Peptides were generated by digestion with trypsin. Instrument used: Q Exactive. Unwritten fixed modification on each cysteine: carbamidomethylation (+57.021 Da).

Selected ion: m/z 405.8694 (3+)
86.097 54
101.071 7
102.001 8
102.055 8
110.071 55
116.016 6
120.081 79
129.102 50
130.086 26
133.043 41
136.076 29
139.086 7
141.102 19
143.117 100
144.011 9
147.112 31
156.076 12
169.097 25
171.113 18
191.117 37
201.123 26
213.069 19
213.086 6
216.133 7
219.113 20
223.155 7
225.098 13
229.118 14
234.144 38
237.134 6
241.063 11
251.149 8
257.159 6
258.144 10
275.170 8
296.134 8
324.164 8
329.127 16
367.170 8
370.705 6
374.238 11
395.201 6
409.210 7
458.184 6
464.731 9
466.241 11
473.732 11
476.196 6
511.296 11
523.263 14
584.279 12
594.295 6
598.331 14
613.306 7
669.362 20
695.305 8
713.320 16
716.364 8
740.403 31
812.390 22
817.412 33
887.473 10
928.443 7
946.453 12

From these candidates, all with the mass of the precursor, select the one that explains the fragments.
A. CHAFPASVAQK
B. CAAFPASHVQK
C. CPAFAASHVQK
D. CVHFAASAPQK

The answer is C.

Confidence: 0.99
Fragment matches: 147.112 = y1, 275.170 = y2, 374.238 = y3, 511.296 = y4, 598.331 = y5, 669.362 = y6, 740.403 = y7, 370.705 = y7^2, 887.473 = y8, 329.127 = b3, 476.196 = b4, 129.102 = y1-H2O, 130.086 = y1-NH3, 257.159 = y2-H2O, 258.144 = y2-NH3, 458.184 = b4-H2O, 133.043 = a1, 296.134 = int(ASH), 324.164 = int(SHV), 367.170 = int(AASH), 395.201 = int(ASHV), 101.071 = imm. Q, 110.071 = imm. H, 120.081 = imm. F